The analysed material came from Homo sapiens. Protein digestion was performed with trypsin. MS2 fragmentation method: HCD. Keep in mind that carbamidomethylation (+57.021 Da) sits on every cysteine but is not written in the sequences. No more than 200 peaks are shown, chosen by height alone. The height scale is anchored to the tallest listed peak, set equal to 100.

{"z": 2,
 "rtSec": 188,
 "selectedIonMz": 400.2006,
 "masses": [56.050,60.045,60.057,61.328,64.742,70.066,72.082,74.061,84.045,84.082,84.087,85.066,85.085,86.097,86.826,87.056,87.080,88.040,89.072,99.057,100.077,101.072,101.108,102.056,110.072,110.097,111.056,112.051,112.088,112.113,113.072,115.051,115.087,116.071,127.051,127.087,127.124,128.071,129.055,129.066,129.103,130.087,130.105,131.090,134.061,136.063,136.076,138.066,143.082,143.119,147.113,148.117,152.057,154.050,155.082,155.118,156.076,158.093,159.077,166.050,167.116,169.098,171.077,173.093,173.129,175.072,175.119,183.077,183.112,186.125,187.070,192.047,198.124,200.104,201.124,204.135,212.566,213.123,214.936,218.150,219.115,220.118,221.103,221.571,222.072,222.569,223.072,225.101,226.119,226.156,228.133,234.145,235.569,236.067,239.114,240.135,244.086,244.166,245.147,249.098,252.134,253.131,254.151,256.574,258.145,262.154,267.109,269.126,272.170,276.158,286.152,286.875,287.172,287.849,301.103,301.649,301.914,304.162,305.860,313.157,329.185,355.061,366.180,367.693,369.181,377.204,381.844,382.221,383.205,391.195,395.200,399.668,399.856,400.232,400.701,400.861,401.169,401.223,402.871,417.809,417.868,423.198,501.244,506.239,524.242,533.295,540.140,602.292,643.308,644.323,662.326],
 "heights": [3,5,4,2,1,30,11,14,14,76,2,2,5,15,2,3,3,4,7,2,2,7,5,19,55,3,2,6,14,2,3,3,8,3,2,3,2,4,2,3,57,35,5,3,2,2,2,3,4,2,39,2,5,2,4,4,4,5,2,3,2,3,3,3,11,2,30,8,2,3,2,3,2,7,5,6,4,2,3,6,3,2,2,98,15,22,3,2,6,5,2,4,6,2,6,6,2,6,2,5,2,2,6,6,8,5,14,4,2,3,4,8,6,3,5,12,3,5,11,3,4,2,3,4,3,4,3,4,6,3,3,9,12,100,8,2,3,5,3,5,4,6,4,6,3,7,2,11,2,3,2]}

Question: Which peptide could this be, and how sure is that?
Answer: HEGVTEK, good

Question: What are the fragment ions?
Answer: 72.082: imm. V, 74.061: imm. T, 84.045: imm. E-H2O, 84.082: imm. K-NH3, 85.085: imm. K-NH3 isotope, 101.108: imm. K, 102.056: imm. E, 110.072: imm. H, 129.103: y1-H2O, 130.087: y1-NH3, 130.105: y1-H2O isotope, 131.090: y1-NH3 isotope, 147.113: y1, 148.117: y1 isotope, 239.114: a2, 249.098: b2-H2O, 258.145: y2-H2O, 267.109: b2, 276.158: y2, 377.204: y3, 391.195: prec-H2O++, 423.198: b4, 506.239: b5-H2O, 524.242: b5, 533.295: y5, 644.323: y6-H2O

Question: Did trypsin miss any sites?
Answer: No missed sites.

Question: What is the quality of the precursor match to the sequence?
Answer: Theory gives m/z 400.2009; the error is then -0.7 ppm.

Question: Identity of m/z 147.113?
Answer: The peak at m/z 147.113 comes from y1, that is, the last residue (K), charge 1+.

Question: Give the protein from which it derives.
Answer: Zinc finger protein 280C (ZNF280C, Q8ND82), residues 302 to 308.